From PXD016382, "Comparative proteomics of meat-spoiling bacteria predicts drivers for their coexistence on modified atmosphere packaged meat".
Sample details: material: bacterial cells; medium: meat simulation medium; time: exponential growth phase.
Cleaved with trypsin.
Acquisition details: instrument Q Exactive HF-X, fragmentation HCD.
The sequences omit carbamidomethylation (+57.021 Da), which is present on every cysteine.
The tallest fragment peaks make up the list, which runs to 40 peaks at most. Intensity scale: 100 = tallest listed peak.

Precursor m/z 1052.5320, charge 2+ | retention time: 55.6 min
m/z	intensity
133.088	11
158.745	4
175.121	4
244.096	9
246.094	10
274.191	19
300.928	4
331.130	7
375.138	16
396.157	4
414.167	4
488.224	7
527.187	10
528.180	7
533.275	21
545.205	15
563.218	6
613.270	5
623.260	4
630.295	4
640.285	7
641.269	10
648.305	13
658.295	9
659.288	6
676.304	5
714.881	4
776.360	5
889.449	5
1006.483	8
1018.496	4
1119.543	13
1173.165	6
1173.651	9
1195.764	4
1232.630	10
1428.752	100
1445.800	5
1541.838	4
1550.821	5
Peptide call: MNESTIPVLTELQN(deam)GSDVR
Confidence: near certain
Calculated monoisotopic mass: 2103.0154 Da; Matched intensity: 70%; Bond coverage: 13 of 18; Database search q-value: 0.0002; Measured neutral mass: 2103.049 Da; Order taken from the database: M1-N2, S4-T5, P7-V8, G15-D17
Marked peaks:
175.121: y1
244.096: int(NE)
246.094: b2
274.191: y2
331.130: int(NES)
375.138: b3
533.275: y5
545.205: b5-H2O
563.218: b5
630.295: y6-H2O
648.305: y6
658.295: b6-H2O
676.304: b6
714.881: y13^2
776.360: y7
889.449: y8
1018.496: y9
1119.543: y10
1232.630: y11
1428.752: y13
1541.838: y14